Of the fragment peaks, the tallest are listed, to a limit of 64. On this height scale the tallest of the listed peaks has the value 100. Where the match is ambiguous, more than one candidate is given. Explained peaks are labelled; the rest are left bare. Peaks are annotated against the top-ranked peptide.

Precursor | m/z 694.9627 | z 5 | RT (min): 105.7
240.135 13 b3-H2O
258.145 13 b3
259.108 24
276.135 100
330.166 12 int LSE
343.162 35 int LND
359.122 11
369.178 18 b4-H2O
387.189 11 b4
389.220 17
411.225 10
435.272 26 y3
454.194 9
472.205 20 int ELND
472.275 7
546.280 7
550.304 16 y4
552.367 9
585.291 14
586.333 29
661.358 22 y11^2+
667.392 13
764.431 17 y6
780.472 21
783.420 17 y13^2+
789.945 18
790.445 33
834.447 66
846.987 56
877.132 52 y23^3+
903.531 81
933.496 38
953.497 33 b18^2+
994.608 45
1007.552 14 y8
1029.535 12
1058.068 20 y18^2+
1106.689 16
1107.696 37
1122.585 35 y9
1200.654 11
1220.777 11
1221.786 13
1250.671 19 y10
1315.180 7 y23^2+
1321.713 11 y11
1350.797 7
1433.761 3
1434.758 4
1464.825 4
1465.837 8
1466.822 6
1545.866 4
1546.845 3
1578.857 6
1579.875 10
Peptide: GLSELNDIETGVQHILADMIAKDKDTLDFIR
Assignment confidence: 0.90
Monoisotopic mass: 3469.7763 Da | Mass error: +0.2 ppm | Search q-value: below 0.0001 | Neutral mass: 3469.777 Da

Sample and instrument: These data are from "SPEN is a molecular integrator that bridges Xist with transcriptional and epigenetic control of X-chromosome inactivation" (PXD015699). This one is from Mus musculus. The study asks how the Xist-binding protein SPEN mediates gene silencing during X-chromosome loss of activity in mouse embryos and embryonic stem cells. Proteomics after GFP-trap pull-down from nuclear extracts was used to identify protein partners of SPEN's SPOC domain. Conditions of this sample: material: nuclear extract; extract: GFP-trap immunoprecipitate. The peptides come from proteins digested with trypsin. Spectra were acquired by HCD fragmentation; the instrument was Q Exactive HF-X.